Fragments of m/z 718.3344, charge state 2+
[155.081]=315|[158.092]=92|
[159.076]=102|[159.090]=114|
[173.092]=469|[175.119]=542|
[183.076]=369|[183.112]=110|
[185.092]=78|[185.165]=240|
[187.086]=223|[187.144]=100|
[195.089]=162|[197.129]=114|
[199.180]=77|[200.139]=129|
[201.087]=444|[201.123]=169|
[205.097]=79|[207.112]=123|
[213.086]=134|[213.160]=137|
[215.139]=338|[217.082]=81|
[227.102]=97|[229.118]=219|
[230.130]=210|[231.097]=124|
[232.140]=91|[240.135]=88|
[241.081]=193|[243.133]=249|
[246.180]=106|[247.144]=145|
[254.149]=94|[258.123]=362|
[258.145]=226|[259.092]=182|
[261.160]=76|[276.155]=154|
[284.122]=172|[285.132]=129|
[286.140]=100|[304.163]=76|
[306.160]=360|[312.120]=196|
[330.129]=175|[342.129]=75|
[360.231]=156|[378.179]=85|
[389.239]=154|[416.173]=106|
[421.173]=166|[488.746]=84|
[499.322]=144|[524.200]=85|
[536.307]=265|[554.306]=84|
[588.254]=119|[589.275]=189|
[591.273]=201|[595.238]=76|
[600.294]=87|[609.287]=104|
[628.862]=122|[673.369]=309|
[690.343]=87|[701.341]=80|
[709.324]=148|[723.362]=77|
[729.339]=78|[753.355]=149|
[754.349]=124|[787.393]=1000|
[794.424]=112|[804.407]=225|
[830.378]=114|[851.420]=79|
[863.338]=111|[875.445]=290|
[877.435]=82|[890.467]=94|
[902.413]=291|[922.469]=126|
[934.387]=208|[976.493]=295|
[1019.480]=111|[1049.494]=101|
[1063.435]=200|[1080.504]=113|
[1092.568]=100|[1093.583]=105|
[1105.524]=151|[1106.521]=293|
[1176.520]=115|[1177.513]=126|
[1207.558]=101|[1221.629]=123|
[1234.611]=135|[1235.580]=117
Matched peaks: 175.119 y1 +R, 591.273 y5, 690.343 y6 +V, 787.393 y7 +P, 902.413 y8 +D, 1049.494 y9 +F, 1106.521 y10 +G, 1207.558 y11 +T, 229.118 b2 +LD, 158.092 y1-NH3, 201.123 a2
First choice: LDTGFDPVTEADR, 90%
Chemical formula: C61H94N16O24
Intensity explained: 18%
Backbone bonds with an ion: 8 of 12
Protein's organism: Ruegeria pomeroyi
Measured neutral mass: 1434.654 Da
Stretches of unproven order: L1-D2, T9-D12
Probable second peptide in the scan: EAEETAMHFLEK, 2+, precursor 717.83. Ions: 201.087 b2, 276.155 y2, 330.129 b3, 389.239 y3, 536.307 y4, 673.369 y5, 804.407 y6, 875.445 y7, 976.493 y8

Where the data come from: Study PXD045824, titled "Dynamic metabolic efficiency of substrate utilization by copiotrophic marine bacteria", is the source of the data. The study covers Alteromonas macleodii and Ruegeria pomeroyi DSS-3. Experimental condition: strain: DSS-3; material: cells; medium: glucose + acetate. Proteins were digested with trypsin. Acquisition instrument: Orbitrap Fusion.